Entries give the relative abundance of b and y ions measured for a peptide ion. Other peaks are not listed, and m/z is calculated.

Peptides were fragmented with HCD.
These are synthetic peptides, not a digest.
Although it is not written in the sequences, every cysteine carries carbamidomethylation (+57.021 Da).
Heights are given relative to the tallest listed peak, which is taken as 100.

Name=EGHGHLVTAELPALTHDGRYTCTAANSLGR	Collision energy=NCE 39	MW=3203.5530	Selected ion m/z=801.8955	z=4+
       m/z  intensity        Ion
   175.119         20        y1+
   232.140          3        y2+
   244.126          6      b7+++
   316.151          5       b6++
   324.130          5        b3+
   345.224          2        y3+
   365.685          9       b7++
   381.152          4        b4+
   416.209         11       b8++
   432.257          6        y4+
   451.728         12       b9++
   516.249         14      b10++
   518.211         17        b5+
   546.299          9        y5+
   560.262          6     y15+++
   617.337         10        y6+
   631.295         25        b6+
   631.639          4     y17+++
   685.336          3      y12++
   687.669          5     y19+++
   688.374         10        y7+
   713.846         51      y13++
   730.363         22        b7+
   771.360         21      y14++
   789.421          5        y8+
   831.411         11        b8+
   839.889         25      y15++
   890.413         36      y16++
   902.448         10        b9+
   946.955         17      y17++
   949.452          5        y9+
   982.474         21      y18++
  1031.000         64      y19++
  1031.490        100       b10+
  1050.500          6       y10+
  1087.542          5      y20++
  1144.575          8       b11+
  1213.563          7       y11+

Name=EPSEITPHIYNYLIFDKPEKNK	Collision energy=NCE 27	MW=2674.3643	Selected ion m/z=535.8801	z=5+
       m/z  intensity        Ion
   147.113          3        y1+
   261.156          6        y2+
   308.177          1       y5++
   314.135          4        b3+
   335.850          2      y8+++
   372.224          8       y6++
   373.545          5      y9+++
   389.251          2        y3+
   411.240          1     y10+++
   429.738          6       y7++
   503.272         56       y8++
   559.814        100       y9++
   615.346         16        y5+
   616.356         18      y10++
   641.309         12      b11++
   657.309          2        b6+
   673.695          3     y16+++
   722.841          8      b12++
   743.441          3        y6+
   754.909          2      y12++
   779.383          1      b13++
   836.441          5      y13++
   858.468          7        y7+
   892.983          2      y14++
  1005.536          3        y8+
  1281.611          1       b11+

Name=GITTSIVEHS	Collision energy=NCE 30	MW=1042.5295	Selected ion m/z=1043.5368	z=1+
       m/z  intensity        Ion
   243.109        100        y2+
   272.160         14        b3+
   372.151         68        y3+
   460.240         27        b5+
   471.220         80        y4+
   573.324         19        b6+
   584.304         24        y5+
   671.336         22        y6+
   672.393         15        b7+
   772.384         13        y7+
   801.435         10        b8+
   873.431         25        y8+
   938.494         50        b9+

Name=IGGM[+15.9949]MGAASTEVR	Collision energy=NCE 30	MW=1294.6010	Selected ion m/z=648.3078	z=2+
       m/z  intensity        Ion
   171.113          7        b2+
   175.119         23        y1+
   228.134         20        b3+
   274.187         14        y2+
   375.170         22        b4+
   403.230          7        y3+
   504.278         11        y4+
   506.210          5        b5+
   534.744          4      y10++
   563.255          6      y11++
   591.310         42        y5+
   591.766          6      y12++
   634.269          4        b7+
   662.347         54        y6+
   705.306          3        b8+
   733.384         30        y7+
   790.405        100        y8+
   921.446         39        y9+
  1182.524         11       y12+

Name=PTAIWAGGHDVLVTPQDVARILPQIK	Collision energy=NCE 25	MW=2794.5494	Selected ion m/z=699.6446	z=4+
       m/z  intensity        Ion
   147.113          1        y1+
   199.108          6        b2+
   260.197          1        y2+
   270.145          3        b3+
   356.242          1       y6++
   383.229          4        b4+
   446.227          2       b9++
   459.945          1     y12+++
   485.308          1        y4+
   493.628          1     y13+++
   503.741          6      b10++
   519.345          1       y9++
   553.275          7      b11++
   569.308          1        b5+
   609.817          4      b12++
   640.345          1        b6+
   659.351          2      b13++
   681.397          1     y18+++
   689.414          7      y12++
   697.367          1        b7+
   700.404        100     y19+++
   709.875          2      b14++
   719.411          2     y20+++
   733.395          1     b21+++
   739.938          6      y13++
   743.090          4     y21+++
   754.388          1        b8+
   789.472          6      y14++
   805.117         10     y22+++
   842.811          4     y23+++
   846.014          5      y15++
   866.490         10     y24+++
   895.549          2      y16++
   900.173          5     y25+++
   953.062          1      y17++
  1078.613          1      y20++
  1105.542          1       b11+
  1156.131          1      b22++
  1218.627          1       b12+

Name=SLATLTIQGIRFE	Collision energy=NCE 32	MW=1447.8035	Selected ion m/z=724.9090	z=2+
       m/z  intensity        Ion
   148.060          2        y1+
   201.123         57        b2+
   272.160         25        b3+
   295.129          8        y2+
   373.208         20        b4+
   375.201          1       y6++
   431.743          1       y7++
   451.230         33        y3+
   486.292          5        b5+
   538.809          1       y9++
   564.314          7        y4+
   587.340          4        b6+
   621.336         53        y5+
   700.424          1        b7+
   749.394         60        y6+
   828.483          1        b8+
   862.478         45        y7+
   885.504          1        b9+
   963.526        100        y8+
  1076.610         33        y9+
  1154.689          6       b11+
  1177.658         27       y10+
  1248.695         25       y11+

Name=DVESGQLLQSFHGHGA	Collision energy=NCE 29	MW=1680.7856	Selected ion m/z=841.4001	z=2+
       m/z  intensity        Ion
   215.103         68        b2+
   341.157         29        y4+
   344.145         52        b3+
   431.177         19        b4+
   478.216         32        y5+
   616.257         23        b6+
   625.284         36        y6+
   626.315         30      y12++
   669.831         47      y13++
   712.316         85        y7+
   729.341         35        b7+
   734.352         49      y14++
   768.365         12      b14++
   840.375         68        y8+
   953.459        100        y9+
  1066.543         68       y10+
  1251.623         33       y12+
  1338.655         25       y13+

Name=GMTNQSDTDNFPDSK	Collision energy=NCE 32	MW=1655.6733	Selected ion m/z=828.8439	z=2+
       m/z  intensity        Ion
   147.113          6        y1+
   189.069         14        b2+
   234.145         40        y2+
   290.117          8        b3+
   349.172         12        y3+
   404.160          7        b4+
   446.225        100        y4+
   532.218          4        b5+
   593.293         17        y5+
   707.336         14        y6+
   822.363          7        y7+
   923.411         14        y8+
  1038.438         13        y9+
  1125.469         31       y10+
  1253.528          3       y11+

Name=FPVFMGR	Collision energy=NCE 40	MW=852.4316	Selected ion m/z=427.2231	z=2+
       m/z  intensity        Ion
   175.119         20        y1+
   232.140          7        y2+
   245.128          7        b2+
   305.163          1       y5++
   344.197          8        b3+
   353.689          2       y6++
   363.181         18        y3+
   510.249        100        y4+
   609.318         72        y5+
   706.370         18        y6+

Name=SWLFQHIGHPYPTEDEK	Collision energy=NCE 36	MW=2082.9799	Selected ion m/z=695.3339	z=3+
       m/z  intensity        Ion
   147.113         23        y1+
   274.119        100        b2+
   276.155         19        y2+
   387.203         16        b3+
   391.182         15        y3+
   441.198          5       y7++
   520.225         10        y4+
   553.780          6       b9++
   621.273          8        y5+
   711.836          6      y12++
   718.325         83        y6+
   799.389          7        b6+
   849.400          5      y14++
   881.389         13        y7+
   905.942          5      y15++
   912.473          5        b7+
   969.494          6        b8+
   978.441         36        y8+
  1106.553         21        b9+
  1172.522         13       y10+
  1422.665          4       y12+